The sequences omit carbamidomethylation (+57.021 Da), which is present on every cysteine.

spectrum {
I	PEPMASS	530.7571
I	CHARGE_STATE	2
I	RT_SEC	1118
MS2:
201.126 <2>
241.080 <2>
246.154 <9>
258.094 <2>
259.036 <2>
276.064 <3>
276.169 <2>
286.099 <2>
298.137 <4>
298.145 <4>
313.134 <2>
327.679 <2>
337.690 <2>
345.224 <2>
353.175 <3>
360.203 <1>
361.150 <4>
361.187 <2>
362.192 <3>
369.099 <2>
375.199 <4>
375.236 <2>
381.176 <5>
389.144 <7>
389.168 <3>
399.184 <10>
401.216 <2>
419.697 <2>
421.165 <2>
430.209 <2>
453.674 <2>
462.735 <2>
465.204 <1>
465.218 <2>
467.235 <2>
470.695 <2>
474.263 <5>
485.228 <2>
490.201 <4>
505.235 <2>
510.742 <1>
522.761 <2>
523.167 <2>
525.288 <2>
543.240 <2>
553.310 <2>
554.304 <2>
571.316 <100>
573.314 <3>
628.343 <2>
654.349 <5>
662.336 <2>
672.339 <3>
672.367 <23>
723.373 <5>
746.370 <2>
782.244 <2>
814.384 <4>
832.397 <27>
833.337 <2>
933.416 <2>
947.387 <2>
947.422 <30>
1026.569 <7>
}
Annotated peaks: 571.316 (y5) | 947.422 (y8) | 832.397 (y7) | 672.367 (y6) | 246.154 (y2) | 389.144 (b3) | 474.263 (y4) | 654.349 (y6-H2O) | 375.199 (y3) | 814.384 (y7-H2O) | 490.201 (b4) | 361.150 (a3) | 276.064 (internal DC) | 201.126 (a2) | 554.304 (y5-NH3) | 553.310 (y5-H2O) | 327.679 (y6-H2O²⁺) | 465.204 (y8-H2O²⁺)
Best hit: IDCTPVEAR (prob. 0.99)
Calculated mass: 1059.5019 Da
Mass error: -2.1 ppm
Share of listed intensity explained: 67%
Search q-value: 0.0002
From protein: Uncharacterized protein (CCNA_03873, A0A0H3CDE0)
Residues: 7-15
Protein's organism: Caulobacter vibrioides
Peptide ends: one end was not made by the enzyme

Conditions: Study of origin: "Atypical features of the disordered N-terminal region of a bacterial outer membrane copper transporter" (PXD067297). The material is from Caulobacter vibrioides NA1000. The sample: strain: NA1000; medium: PYE. Cleaved with trypsin. Acquired on timsTOF Pro.